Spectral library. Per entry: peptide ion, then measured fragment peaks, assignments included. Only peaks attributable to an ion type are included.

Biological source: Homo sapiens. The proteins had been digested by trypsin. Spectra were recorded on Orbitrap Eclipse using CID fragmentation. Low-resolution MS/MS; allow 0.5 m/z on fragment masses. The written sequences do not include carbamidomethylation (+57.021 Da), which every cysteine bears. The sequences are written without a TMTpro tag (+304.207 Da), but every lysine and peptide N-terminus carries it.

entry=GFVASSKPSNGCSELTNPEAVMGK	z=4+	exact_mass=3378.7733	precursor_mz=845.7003
m/z | norm. int. | Annotation
451.38 | 155 | y1
452.32 | 40 | y1 isotope
508.39 | 823 | y2
518.45 | 102 | y7++
639.42 | 753 | y3
640.45 | 144 | y3 isotope
643.57 | 999 | b7++
738.47 | 228 | y4
739.47 | 45 | y4 isotope
749.47 | 100 | b5-NH3
809.57 | 82 | y5
901.02 | 57 | b12++
944.61 | 41 | b13++
1009.36 | 180 | b14++
1035.66 | 111 | y7
1048.29 | 43 | y17++
1065.79 | 178 | b15++
1116.30 | 323 | b16++
1164.46 | 89 | b17-H2O++ or b17-NH3++
1173.12 | 793 | b17++
1321.91 | 85 | b20++
Confidence: almost certain, 99%

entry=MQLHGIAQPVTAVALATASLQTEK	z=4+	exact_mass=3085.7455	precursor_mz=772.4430
m/z | norm. int. | Annotation
451.30 | 999 | y1
452.27 | 168 | y1 isotope
563.36 | 137 | y2-NH3
580.33 | 925 | y2
581.40 | 301 | y2 isotope
592.56 | 277 | b8++
681.43 | 947 | y3
682.44 | 234 | y3 isotope
740.83 | 343 | b11++
791.42 | 378 | y4-H2O
809.50 | 743 | y4
810.45 | 355 | y4 isotope
814.64 | 124 | b4
826.23 | 197 | b13++
861.80 | 622 | b14++
918.41 | 399 | b15++
922.60 | 185 | y5
953.65 | 495 | b16++
992.59 | 130 | y6-NH3
1004.24 | 161 | b17++
1009.54 | 259 | y6
1010.55 | 163 | y6 isotope
1080.57 | 174 | y7
1130.84 | 228 | b20-H2O++
Confidence: almost certain, 99%